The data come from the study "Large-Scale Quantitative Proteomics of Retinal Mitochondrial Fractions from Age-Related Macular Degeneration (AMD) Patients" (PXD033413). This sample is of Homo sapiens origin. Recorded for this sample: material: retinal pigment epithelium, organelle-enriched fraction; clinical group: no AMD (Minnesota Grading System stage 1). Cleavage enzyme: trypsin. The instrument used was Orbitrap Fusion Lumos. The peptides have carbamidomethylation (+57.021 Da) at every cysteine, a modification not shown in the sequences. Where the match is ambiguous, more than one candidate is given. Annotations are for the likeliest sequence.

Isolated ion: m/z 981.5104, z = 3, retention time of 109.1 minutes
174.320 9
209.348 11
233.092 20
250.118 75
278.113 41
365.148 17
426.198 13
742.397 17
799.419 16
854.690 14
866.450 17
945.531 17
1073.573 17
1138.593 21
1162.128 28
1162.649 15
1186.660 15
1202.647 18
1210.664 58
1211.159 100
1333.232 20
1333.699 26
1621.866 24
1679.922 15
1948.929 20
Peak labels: 945.531 [y9]; 1073.573 [y10]; 1186.660 [y11]; 1162.128 [y22++]; 1210.664 [y23++]; 1333.232 [y26++]; 278.113 [b2]; 365.148 [b3]; 250.118 [a2]; 1211.159 [y23++ iso1]
Peptide call: NYSGTPPPALHEGPPLQLQAGDTVELLK (90%)
Modifications: none
Elemental formula: C132H208N34O42
Explained intensity: 60%
Cleavages seen: 7 of 27
Source protein: Guanine nucleotide exchange factor VAV3 (VAV3, Q9UKW4)
Species: Homo sapiens
Order not shown by the fragments: N1-Y2, G4-T5, P7-Q17, A20-K28